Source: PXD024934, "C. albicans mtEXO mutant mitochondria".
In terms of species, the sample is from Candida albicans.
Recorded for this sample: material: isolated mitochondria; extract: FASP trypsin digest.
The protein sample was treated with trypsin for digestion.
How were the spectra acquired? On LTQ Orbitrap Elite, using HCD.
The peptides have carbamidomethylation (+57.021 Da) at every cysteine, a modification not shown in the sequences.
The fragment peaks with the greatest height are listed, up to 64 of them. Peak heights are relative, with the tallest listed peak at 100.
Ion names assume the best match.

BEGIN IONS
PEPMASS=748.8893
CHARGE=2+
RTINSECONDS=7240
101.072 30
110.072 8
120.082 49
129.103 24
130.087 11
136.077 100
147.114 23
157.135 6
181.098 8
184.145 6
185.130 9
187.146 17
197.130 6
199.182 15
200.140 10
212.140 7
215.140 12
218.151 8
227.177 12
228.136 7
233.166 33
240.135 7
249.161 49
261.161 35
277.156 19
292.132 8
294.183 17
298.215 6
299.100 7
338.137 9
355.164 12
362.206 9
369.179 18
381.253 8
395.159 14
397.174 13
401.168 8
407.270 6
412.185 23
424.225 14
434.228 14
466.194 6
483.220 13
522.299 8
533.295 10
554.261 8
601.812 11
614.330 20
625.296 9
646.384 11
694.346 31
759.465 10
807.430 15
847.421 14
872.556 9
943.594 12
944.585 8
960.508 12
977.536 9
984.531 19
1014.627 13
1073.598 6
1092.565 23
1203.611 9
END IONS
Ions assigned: y1 +K at 147.114; y2 +F at 294.183; y3 +I at 407.270; y4 +D at 522.299; y6 +GD at 694.346; y7 +I at 807.430; y9 +GL at 977.536; y10 +N[Deamidated] at 1092.565; b2 +LY at 277.156; y1-H2O at 129.103; y1-NH3 at 130.087; y9-NH3 at 960.508; y11-H2O++ at 601.812; a2 at 249.161; internal IGDD at 401.168; imm Q at 101.072; imm F at 120.082; imm Y at 136.077
ID: LYQN[Deamidated]GLIGDDIFK
Posterior probability: 0.99
Mods: deamidation on N4 | Elemental formula: C69H105N15O22 | Error: +5.5 ppm | Share of listed intensity explained: 45% | Backbone bonds with an ion: 9 of 12 | Organism: Candida albicans | Residues whose order the peaks leave open: L1-Y2, G5-L6, G8-D9